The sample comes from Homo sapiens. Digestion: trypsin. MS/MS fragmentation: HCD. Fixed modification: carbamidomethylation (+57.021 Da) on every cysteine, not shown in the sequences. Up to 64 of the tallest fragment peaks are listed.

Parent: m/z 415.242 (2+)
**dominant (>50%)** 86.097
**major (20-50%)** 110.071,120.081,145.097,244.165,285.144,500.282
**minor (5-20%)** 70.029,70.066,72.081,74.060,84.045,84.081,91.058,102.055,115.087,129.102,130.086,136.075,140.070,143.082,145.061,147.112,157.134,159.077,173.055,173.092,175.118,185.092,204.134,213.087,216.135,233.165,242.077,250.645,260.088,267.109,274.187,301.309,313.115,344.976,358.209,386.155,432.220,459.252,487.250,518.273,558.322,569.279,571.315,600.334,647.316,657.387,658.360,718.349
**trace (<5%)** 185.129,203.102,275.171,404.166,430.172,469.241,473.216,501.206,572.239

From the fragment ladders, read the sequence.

The precursor appears at m/z 415.242 with charge 2+; its neutral mass is 828.469 Da.

y series, C-terminal residue first, counted from water plus a proton (19.018):
y1 147.112: +128.094 = K
y2 244.165: +97.053 = P
y3 358.209: +114.044 = N
y4 459.252: +101.043 = T
y5 558.322: +99.070 = V
y6 657.387: +99.065 = V
MH+ minus the last y ion: 172.09 = possibly A + T

Sequence with mass gaps: [172.09]VVTNPK.

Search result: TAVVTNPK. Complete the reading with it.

172.09 Da is TA, whose residues add up to 172.085.
The peptide's calculated mass is 828.471 Da.

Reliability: very strong, 99%
Peak labels:
y1	147.112
y2	244.165
y3	358.209
y4	459.252
y5	558.322
y6	657.387
b2	173.092
y1-H2O	129.102
y1-NH3	130.086
a1	74.060
a2	145.097
imm P	70.066
imm V	72.081
imm K-NH3	84.081